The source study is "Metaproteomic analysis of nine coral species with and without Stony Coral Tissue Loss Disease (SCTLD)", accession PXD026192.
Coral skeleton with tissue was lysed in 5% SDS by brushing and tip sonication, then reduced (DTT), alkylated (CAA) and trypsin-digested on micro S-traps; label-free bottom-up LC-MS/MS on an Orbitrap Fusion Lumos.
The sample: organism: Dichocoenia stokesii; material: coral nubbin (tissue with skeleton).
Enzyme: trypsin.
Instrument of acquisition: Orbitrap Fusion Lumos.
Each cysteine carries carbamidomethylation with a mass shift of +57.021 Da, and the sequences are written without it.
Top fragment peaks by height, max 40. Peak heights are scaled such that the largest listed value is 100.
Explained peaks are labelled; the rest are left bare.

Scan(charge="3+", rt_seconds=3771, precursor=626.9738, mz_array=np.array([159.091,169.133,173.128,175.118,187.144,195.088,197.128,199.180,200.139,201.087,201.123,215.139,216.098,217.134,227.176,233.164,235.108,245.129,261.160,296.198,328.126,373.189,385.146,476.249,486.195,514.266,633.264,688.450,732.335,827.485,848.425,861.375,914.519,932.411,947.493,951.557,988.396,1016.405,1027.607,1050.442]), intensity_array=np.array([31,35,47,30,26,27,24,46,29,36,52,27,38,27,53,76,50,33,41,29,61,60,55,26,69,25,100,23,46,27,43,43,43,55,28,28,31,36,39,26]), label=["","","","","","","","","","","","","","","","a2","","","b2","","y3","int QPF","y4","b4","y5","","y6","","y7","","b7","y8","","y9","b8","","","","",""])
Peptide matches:
* FLSQPFQVAEVFTGHDG - firm
Modified residues: none | Elemental formula: C87H123N21O26 | Mass error: +2.5 ppm | Matched intensity: 43% | Cleavages seen: 10 of 16 | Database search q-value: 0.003 | Peptide ends: one end was not made by the enzyme